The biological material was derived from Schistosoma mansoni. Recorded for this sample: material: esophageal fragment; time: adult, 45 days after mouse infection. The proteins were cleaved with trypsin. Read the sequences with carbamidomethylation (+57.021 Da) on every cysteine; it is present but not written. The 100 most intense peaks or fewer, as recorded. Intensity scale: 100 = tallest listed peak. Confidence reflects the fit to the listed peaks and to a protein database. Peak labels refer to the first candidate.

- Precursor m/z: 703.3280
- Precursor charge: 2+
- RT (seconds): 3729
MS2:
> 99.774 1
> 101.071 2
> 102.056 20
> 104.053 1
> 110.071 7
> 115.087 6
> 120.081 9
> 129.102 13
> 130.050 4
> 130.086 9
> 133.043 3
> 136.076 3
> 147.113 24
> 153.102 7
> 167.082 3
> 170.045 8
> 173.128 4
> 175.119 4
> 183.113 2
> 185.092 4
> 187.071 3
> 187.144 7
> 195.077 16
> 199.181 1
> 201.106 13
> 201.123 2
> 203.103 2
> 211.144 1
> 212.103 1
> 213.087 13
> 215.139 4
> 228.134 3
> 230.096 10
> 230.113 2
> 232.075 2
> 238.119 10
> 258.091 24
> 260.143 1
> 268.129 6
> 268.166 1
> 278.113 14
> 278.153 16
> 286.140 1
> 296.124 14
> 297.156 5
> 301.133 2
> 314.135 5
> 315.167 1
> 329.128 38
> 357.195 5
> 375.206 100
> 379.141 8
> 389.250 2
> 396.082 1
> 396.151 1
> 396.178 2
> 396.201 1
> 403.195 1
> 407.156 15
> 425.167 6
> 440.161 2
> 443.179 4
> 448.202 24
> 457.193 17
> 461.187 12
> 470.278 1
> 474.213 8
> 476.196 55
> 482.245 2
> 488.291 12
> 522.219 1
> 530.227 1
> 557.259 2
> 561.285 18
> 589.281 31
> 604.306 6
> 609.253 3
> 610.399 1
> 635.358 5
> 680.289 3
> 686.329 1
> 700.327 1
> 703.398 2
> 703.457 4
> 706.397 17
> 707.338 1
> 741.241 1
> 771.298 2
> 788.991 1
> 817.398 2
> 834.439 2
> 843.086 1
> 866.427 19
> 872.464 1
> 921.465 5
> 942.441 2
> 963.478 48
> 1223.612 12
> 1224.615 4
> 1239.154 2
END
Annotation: imm Q = 101.071; imm E = 102.056; imm M = 104.053; imm F = 120.081; y1-H2O = 129.102; y1-NH3 = 130.086; imm C(cam) = 133.043; y1 = 147.113; a2 = 185.092; b2-H2O = 195.077; b2 = 213.087; y2-H2O = 260.143; y2 = 278.153; a3 = 286.140; b3-H2O = 296.124; b3 = 314.135; internal-PCA = 329.128; y3-H2O = 357.195; y3 = 375.206; internal-CAF = 379.141; b4-H2O = 425.167; b4 = 443.179; y4-H2O = 470.278; internal-PCAF = 476.196; y8(2+) = 482.245; y4 = 488.291; b5-H2O = 522.219; internal-PCAFI = 589.281; y5 = 635.358; internal-PCAFIP = 686.329; y6 = 706.397; b7 = 771.298; y7 = 866.427; y8 = 963.478
Peptide candidates:
1. [-17.0265]-QTTEPCAFIPMK - near certain
Modifications: cyclisation to pyroglutamate on the N-terminus; Molecular formula: C62H96N14O19S2; Theoretical neutral mass: 1404.6418 Da; Mass error: -0.2 ppm; Bonds covered: 10 of 11; Neutral mass: 1404.641 Da; Residues whose order the peaks leave open: Q1-T2